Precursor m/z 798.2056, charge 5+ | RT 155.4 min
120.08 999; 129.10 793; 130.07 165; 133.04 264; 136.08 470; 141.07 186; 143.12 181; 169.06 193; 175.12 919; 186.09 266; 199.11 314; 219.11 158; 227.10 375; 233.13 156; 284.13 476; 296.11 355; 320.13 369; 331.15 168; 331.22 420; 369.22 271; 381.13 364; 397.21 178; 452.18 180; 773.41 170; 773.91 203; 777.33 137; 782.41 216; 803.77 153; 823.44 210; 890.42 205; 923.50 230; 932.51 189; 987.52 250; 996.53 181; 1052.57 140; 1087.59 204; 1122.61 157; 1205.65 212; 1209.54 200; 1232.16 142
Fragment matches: 175.12 -> y1 +R; 331.22 -> y2 +R; 1205.65 -> y10; 782.41 -> y14++; 996.53 -> y18++; 803.77 -> y22+++; 186.09 -> b2 +AN; 773.41 -> y14-H2O++; 773.91 -> y14-NH3++; 823.44 -> y15-NH3++; 923.50 -> y17-NH3++; 987.52 -> y18-H2O++; 1087.59 -> y20-NH3++; 1122.61 -> y21-H2O++; 1232.16 -> y23-NH3++; 169.06 -> b2-NH3; 452.18 -> b5-NH3; 199.11 -> int PE-CO; 219.11 -> int AF; 227.10 -> int PE; 284.13 -> int PEG; 320.13 -> int FGD; 331.15 -> int GLC(cam); 381.13 -> int C(cam)YG; 397.21 -> int PEGL; 120.08 -> imm F; 133.04 -> imm C(cam); 136.08 -> imm Y
Top hit: ANPEGLC(cam)YGLFGDLAFAAKESLVAAESGRKPYTGDRR (0.60)

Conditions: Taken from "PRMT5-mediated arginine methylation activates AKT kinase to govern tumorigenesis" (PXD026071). Sample organism: Homo sapiens. The study asks whether arginine methylation directly regulates AKT kinase activity and identifies PRMT5-mediated symmetric dimethylation of AKT1 at R391. For mass spectrometry, HA-AKT1 was expressed in HEK293T cells, immunoprecipitated, gel-purified and digested to map the methylation site. Sample details: strain: HEK293T; material: cells; genotype: HA-AKT1 overexpression; time: 48 h post transfection; extract: HA immunoprecipitation, AKT1 gel band. Enzyme: trypsin. Spectra were acquired by HCD fragmentation; the instrument was Orbitrap Fusion Lumos.